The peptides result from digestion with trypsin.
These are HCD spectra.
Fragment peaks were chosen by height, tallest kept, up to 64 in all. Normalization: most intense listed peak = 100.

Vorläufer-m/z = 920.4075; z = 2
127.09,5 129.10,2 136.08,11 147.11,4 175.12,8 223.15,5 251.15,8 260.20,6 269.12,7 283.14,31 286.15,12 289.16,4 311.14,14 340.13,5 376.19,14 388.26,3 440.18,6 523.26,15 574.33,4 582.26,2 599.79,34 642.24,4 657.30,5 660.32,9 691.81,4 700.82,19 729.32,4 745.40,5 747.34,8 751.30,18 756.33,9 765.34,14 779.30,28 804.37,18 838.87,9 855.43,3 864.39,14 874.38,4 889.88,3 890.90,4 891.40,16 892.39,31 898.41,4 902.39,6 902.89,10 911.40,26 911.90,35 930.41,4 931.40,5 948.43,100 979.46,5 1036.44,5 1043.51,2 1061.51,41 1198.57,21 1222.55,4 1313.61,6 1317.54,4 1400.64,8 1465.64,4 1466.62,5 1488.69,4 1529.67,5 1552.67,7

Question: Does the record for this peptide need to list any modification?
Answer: No, nothing to report.

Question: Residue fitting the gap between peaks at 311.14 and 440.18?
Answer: The interval measures 129.04 and matches glutamate (E), residue mass 129.04.

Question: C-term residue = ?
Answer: R, that is, arginine.

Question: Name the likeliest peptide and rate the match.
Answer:
* YFESDHLGSGSHFSNR [firm, 99%]

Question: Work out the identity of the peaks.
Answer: 175.12 (y1 +R) | 289.16 (y2 +N) | 376.19 (y3 +S) | 523.26 (y4 +F) | 660.32 (y5 +H) | 804.37 (y7 +GS) | 891.40 (y8 +S) | 948.43 (y9 +G) | 1061.51 (y10 +L) | 1198.57 (y11 +H) | 599.79 (y11^2+) | 1313.61 (y12 +D) | 657.30 (y12^2+) | 1400.64 (y13 +S) | 700.82 (y13^2+) | 1529.67 (y14 +E) | 765.34 (y14^2+) | 838.87 (y15^2+ +F) | 311.14 (b2 +YF) | 440.18 (b3 +E) | 642.24 (b5 +SD) | 779.30 (b6 +H) | 892.39 (b7 +L) | 1036.44 (b9 +GS) | 1317.54 (b12 +GSH) | 930.41 (y9-18) | 691.81 (y13-18^2+) | 756.33 (y14-18^2+) | 874.38 (b7-18) | 931.40 (b8-18) | 283.14 (a2) | 751.30 (a6) | 864.39 (a7) | 911.40 (prec-18^2+) | 911.90 (prec-17^2+) | 223.15 (internal HL-28) | 251.15 (internal HL) | 340.13 (internal SDH) | 136.08 (Imm-Y)

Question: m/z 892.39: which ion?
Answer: Ion: b7. m/z: 892.39. Corresponds to the first 7 residues (YFESDHL), charge 1+.

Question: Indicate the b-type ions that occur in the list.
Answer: b2, b3, b5, b6, b7, b9 and b12.